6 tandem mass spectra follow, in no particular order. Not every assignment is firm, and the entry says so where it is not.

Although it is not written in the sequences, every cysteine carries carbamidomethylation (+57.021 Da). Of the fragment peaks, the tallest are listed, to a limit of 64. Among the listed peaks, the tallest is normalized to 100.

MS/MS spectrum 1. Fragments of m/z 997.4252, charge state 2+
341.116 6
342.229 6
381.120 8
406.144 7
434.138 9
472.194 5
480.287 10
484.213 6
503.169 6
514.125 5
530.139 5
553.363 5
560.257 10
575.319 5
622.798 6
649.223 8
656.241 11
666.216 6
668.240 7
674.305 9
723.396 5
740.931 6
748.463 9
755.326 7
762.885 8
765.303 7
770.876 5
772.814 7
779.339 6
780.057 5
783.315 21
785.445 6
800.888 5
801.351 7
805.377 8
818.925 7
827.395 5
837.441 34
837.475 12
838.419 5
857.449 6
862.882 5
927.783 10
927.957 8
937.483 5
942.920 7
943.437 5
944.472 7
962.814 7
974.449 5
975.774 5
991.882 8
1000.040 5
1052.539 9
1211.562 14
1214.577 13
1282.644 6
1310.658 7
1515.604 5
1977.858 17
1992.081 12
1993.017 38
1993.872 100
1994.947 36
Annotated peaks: 480.287 is y4+; 723.396 is y6+ +GW; 837.441 is y7+ +N; 1211.562 is y10+ +CDV; 434.138 is b4+; 783.315 is b7+ +SYV; 503.169 is b5-H2O+; 666.216 is b6-H2O+; 765.303 is b7-H2O+; 406.144 is a4+; 1993.872 is p+
Leading candidate: SEGCSYVCDVNGWSFVK 90%

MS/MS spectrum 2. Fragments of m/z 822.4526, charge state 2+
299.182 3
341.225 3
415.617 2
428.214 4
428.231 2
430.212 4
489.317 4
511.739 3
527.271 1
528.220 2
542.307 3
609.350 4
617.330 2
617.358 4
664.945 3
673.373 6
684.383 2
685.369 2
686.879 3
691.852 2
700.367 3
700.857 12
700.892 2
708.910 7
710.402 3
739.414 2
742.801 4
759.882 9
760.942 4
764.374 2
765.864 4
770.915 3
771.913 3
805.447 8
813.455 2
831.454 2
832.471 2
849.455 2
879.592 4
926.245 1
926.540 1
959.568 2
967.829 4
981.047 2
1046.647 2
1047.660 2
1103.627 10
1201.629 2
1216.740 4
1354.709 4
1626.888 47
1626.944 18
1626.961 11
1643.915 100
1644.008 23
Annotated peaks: 617.330 is y5+; 831.454 is y7+ +LT; 959.568 is y8+ +K; 1103.627 is y10+ +GS; 673.373 is y12++ +EI; 428.214 is b4+; 685.369 is b7+ +IGS; 813.455 is b8+ +K; 926.540 is b9+ +L; 700.367 is y6-H2O+; 1643.915 is p+
Leading candidate: QVAEIGSKLTIEEAR 90%

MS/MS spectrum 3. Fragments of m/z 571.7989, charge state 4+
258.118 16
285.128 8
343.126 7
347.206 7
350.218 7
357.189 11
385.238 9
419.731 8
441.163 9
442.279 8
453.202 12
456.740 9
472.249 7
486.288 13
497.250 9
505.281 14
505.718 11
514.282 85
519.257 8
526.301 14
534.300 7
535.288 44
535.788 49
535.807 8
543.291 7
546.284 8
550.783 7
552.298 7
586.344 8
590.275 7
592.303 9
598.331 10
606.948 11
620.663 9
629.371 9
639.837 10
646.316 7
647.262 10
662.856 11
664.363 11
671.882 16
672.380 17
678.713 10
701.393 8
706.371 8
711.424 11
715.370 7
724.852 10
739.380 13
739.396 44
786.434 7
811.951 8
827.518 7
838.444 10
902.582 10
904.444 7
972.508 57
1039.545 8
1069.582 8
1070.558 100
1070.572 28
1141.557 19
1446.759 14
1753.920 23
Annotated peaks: 972.508 is y8+; 535.288 is y9++ +P; 357.189 is y9+++; 1446.759 is y12+ +YTI; 514.282 is b5+; 739.380 is b7+ +PQ; 838.444 is b8+ +V; 419.731 is b8++; 715.370 is y12-NH3++; 1753.920 is y15-NH3+; 497.250 is b5-NH3+; 535.788 is y9++ iso1
Leading candidate: GRAQTPQVYTIPPPREQMSK 90%

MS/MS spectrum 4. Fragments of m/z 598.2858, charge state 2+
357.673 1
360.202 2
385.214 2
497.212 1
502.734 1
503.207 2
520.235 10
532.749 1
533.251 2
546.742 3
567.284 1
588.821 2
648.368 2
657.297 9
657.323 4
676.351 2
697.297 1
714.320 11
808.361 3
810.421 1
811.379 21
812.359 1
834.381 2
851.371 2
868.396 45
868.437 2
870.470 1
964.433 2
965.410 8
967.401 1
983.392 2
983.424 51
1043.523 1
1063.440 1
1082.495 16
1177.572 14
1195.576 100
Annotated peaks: 868.396 is y7+; 983.424 is y8+ +D; 1082.495 is y9+ +V; 851.371 is y7-NH3+; 965.410 is y8-H2O+; 532.749 is y9-H2O++
Leading candidate: IVDQFMADEK 90%

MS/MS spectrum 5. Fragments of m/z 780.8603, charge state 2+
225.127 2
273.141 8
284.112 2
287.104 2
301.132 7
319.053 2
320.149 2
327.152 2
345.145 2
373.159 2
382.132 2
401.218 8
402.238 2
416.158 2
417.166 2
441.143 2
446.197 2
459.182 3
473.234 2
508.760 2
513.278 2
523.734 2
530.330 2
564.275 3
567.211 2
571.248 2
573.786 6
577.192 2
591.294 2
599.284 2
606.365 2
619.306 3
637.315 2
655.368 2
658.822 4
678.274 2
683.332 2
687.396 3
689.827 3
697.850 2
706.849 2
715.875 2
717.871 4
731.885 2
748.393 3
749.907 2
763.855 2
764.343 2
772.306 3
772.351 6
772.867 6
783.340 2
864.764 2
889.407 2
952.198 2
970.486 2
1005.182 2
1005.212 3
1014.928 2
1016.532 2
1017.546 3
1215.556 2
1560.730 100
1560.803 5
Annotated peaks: 401.218 is y3+ +PER; 1016.532 is y8+; 508.760 is y8++; 301.132 is b2+ +NW; 416.158 is b3+ +D; 564.275 is y9-H2O++; 273.141 is a2+; 772.351 is p-NH3++; 1560.730 is p+
Leading candidate: NWDEPNEFKPER 90%

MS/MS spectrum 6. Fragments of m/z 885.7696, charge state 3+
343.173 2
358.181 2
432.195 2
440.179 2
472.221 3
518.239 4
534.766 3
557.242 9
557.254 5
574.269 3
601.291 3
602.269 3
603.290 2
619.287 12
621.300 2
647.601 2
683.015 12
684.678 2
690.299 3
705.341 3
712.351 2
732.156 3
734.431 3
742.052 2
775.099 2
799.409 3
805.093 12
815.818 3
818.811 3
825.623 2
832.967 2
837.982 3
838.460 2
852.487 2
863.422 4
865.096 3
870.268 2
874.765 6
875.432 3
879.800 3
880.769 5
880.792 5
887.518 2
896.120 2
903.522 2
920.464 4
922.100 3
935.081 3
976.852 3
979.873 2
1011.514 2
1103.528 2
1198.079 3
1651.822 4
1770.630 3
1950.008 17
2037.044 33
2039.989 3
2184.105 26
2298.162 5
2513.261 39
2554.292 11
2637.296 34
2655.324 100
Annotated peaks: 1950.008 is y18+; 2037.044 is y19+ +S; 2184.105 is y20+ +F; 2298.162 is y21+ +N; 2513.261 is y23+ +TN; 358.181 is b4+; 472.221 is b5+ +N; 619.287 is b6+ +F; 1198.079 is y22-NH3++; 602.269 is b6-NH3+; 2655.324 is p+
Leading candidate: AATNNFSSDNIVSESGEKAPNLVYK 60%

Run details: organism=Arabidopsis thaliana. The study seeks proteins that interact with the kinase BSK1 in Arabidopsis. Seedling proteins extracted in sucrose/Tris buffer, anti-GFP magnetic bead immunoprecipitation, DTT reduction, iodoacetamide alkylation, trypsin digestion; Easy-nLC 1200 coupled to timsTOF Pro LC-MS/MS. Conditions of this sample: material: seedlings; time: 10 days; extract: anti-GFP immunoprecipitation. For digestion, trypsin was used. Note that the data were acquired on timsTOF Pro with CID fragmentation.